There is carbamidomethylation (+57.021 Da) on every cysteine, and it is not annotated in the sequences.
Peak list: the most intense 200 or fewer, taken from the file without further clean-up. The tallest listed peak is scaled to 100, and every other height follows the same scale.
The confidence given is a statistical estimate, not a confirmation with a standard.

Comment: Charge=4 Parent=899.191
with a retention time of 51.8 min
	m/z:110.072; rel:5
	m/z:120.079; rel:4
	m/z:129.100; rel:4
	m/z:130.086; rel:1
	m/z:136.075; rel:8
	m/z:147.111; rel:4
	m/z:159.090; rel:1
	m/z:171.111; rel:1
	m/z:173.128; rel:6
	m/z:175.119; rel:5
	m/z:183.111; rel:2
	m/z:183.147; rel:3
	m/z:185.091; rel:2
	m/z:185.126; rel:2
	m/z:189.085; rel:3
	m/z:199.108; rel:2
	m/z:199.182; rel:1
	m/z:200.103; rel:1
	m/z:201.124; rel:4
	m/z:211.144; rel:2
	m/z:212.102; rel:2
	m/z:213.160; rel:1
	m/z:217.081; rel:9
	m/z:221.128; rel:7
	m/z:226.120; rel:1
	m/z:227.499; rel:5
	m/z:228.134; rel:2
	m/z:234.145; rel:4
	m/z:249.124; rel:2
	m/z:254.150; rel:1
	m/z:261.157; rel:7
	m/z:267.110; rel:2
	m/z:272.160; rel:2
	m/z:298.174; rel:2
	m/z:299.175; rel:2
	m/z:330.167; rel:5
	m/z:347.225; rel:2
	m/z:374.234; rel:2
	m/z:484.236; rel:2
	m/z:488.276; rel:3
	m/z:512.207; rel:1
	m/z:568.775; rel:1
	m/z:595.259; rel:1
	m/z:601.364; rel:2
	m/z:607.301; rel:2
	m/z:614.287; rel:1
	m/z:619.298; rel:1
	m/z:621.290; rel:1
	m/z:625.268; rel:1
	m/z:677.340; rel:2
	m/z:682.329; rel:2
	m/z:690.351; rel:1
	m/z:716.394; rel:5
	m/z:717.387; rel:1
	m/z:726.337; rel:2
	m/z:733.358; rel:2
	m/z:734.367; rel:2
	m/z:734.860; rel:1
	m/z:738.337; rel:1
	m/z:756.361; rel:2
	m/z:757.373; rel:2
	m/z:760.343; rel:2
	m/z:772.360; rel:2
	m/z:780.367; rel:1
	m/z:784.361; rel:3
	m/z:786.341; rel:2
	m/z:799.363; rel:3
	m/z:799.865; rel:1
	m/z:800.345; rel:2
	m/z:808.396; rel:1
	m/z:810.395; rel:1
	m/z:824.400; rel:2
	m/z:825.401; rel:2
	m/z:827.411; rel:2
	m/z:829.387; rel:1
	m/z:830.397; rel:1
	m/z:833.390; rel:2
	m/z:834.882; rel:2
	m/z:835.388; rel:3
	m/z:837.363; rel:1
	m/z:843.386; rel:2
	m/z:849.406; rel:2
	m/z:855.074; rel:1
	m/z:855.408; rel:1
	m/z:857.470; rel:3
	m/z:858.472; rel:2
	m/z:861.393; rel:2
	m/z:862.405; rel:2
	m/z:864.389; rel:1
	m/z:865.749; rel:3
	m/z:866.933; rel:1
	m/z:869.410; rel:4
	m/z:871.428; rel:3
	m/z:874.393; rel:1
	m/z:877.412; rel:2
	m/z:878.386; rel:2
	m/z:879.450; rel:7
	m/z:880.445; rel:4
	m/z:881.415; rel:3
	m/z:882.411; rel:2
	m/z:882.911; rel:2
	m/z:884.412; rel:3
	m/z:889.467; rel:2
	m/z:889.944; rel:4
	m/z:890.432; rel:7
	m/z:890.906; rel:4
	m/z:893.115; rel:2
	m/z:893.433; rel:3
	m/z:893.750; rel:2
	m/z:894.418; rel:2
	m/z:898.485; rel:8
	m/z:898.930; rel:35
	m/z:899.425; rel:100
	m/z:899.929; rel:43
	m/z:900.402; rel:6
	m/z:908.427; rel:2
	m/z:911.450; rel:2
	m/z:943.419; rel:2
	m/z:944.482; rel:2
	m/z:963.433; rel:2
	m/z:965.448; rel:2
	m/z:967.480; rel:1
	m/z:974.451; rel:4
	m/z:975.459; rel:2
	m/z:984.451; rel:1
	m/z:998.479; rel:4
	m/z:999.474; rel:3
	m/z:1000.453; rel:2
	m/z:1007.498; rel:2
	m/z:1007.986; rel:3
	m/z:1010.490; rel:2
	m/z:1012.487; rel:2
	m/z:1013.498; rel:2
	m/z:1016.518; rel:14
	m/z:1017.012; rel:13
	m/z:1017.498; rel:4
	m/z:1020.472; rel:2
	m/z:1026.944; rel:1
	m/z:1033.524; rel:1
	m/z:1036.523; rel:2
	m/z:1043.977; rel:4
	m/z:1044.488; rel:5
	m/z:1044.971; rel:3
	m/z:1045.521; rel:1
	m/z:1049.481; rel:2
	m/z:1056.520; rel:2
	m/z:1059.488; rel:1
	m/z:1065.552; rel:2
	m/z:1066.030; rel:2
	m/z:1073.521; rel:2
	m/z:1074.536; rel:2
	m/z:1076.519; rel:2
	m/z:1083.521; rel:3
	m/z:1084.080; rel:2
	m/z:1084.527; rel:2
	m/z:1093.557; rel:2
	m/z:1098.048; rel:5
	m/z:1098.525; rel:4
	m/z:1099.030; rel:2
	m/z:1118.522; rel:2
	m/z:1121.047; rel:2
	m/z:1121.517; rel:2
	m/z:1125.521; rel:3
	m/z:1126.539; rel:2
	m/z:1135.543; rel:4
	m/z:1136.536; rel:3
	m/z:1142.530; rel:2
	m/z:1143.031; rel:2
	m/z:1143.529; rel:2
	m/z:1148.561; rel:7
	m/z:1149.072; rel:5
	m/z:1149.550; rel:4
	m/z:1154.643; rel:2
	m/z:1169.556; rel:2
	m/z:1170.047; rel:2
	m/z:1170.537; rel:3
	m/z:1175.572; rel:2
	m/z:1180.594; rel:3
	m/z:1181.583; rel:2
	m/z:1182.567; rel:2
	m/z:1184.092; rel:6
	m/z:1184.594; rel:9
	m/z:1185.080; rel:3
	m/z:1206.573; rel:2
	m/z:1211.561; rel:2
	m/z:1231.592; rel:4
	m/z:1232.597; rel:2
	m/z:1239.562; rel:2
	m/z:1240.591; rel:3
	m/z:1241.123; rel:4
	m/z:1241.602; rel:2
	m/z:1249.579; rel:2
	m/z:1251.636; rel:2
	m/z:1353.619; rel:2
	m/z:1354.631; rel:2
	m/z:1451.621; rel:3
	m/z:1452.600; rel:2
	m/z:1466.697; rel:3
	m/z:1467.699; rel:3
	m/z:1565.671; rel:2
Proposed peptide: TFPNHYTIVTGLYPESHGIIDNNMYDINLNK
Assignment confidence: 0.99
Other candidates: nothing close
Mods: none
Molecular formula: C162H241N41O50S
Explained intensity: 18%
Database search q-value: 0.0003
Protein match: Ectonucleotide pyrophosphatase/phosphodiesterase family member 3 (ENPP3, P15396)
Organism: Bos taurus
Residues the ladder does not order: T1-F2, H5-Y6, T10-G11, P14-G18, D21-N23
Fragment assignments: 147.11 (y1); 261.16 (y2); 374.23 (y3); 488.28 (y4); 601.36 (y5); 716.39 (y6); 879.45 (y7); 1010.49 (y8); 1353.62 (y11); 1466.70 (y12); 1043.98 (y18++); 1125.52 (y19++); 1045.52 (y27+++); 1083.52 (y28+++); 249.12 (b2); 760.34 (b6); 861.39 (b7); 974.45 (b8); 1073.52 (b9); 1231.59 (b11); 1007.99 (b18++); 1121.05 (b20++); 998.48 (b26+++); 129.10 (y1-H2O); 130.09 (y1-NH3); 810.40 (y14-NH3++); 843.39 (b7-H2O); 1056.52 (b9-NH3); 607.30 (b11-H2O++); 1169.56 (b21-H2O++); 221.13 (a2); 833.39 (a7); 254.15 (int(TGL-H2O)); 272.16 (int(TGL)); 110.07 (immonium H); 120.08 (immonium F); 136.08 (immonium Y); 975.46 (b8 isotope); 1044.49 (y18++ isotope); 1232.60 (b11 isotope); 1354.63 (y11 isotope); 1467.70 (y12 isotope)

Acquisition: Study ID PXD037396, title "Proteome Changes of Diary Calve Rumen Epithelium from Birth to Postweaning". Sample origin: Bos taurus. Sample details: strain: Holstein; material: rumen epithelium. The digestion used trypsin. Acquisition details: instrument Q Exactive HF, fragmentation HCD.